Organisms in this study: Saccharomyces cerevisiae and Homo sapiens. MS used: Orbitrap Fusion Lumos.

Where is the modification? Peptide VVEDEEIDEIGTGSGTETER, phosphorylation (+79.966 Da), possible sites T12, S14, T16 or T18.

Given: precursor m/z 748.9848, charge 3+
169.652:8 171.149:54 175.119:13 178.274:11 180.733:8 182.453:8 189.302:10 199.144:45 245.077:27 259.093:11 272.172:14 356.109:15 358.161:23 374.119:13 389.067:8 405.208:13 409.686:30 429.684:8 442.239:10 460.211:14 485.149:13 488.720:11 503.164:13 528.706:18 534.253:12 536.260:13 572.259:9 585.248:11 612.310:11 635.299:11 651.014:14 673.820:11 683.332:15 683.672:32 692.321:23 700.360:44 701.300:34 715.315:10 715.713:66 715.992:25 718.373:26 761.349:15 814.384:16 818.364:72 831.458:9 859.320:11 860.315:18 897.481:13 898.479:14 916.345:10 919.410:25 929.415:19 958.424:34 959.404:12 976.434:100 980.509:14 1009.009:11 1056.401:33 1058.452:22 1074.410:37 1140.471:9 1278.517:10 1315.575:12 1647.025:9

It sits on S14: VVEDEEIDEIGTGS[Phospho]GTETER. With the modification on S14 there is a fit to y7 at 859.320 and y8 at 916.345; with it on T12 there is not. With the modification on S14 there is a fit to y5 at 635.299 and y6 at 692.321; with it on T16 there is not. A modification at S14 accounts for y3 at 405.208, y4 at 534.253 and y6 at 692.321, whereas one at T18 does not.

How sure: confident, 99%
Annotated peaks:
- 171.149: a2
- 175.119: y1
- 199.144: b2
- 245.077: internal ED
- 259.093: internal EE
- 356.109: internal EDE-H2O
- 358.161: internal EID
- 374.119: internal EDE
- 405.208: y3
- 409.686: y8-H3PO4++
- 460.211: y9-H3PO4++
- 488.720: y10-H3PO4++
- 503.164: internal EDEE
- 528.706: y10-H2O++
- 534.253: y4
- 572.259: b5
- 585.248: y11-H2O++
- 635.299: y5
- 692.321: y6
- 701.300: b6
- 761.349: y7-H3PO4
- 814.384: b7
- 818.364: y8-H3PO4
- 859.320: y7
- 916.345: y8
- 919.410: y9-H3PO4
- 929.415: b8
- 976.434: y10-H3PO4
- 1056.401: y10-H2O
- 1058.452: b9
- 1074.410: y10